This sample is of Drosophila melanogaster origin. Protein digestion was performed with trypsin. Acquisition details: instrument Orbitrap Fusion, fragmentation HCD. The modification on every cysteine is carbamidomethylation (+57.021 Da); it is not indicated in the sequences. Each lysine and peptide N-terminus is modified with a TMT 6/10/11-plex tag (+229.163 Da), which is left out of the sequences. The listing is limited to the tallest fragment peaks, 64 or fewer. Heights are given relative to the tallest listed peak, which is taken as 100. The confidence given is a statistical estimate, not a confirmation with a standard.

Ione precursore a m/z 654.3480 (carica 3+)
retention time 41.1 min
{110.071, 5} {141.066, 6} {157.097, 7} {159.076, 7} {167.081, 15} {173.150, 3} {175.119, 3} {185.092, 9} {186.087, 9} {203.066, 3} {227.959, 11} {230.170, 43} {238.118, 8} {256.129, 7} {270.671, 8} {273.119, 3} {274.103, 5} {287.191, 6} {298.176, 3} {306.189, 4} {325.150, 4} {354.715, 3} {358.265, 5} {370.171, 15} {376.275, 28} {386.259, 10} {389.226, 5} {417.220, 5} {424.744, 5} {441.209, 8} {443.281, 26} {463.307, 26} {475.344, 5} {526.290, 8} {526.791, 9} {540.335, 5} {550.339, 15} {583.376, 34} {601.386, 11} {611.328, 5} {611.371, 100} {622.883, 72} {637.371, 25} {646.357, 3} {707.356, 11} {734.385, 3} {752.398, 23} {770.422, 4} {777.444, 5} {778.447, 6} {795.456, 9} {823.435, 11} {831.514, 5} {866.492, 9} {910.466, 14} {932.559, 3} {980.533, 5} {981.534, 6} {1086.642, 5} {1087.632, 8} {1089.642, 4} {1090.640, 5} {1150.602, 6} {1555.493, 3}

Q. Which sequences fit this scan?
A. GVGPAPSANASADSSSK (firm)

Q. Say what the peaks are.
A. 376.275 = y1 | 463.307 = y2 | 550.339 = y3 | 637.371 = y4 | 752.398 = y5 | 823.435 = y6 | 910.466 = y7 | 287.191 = b1 | 386.259 = b2 | 443.281 = b3 | 540.335 = b4 | 611.371 = b5 | 795.456 = b7 | 866.492 = b8 | 980.533 = b9 | 734.385 = y5-H2O | 777.444 = b7-H2O | 358.265 = a2 | 583.376 = a5 | 141.066 = SA-H2O internal | 157.097 = VG internal | 159.076 = SA internal | 167.081 = PS-H2O internal | 185.092 = PS internal | 186.087 = AN internal | 203.066 = DS internal | 238.118 = APS-H2O internal | 256.129 = APS internal | 273.119 = SAN internal | 274.103 = SAD internal | 370.171 = PSAN internal | 441.209 = PSANA internal | 230.170 = cleaved tag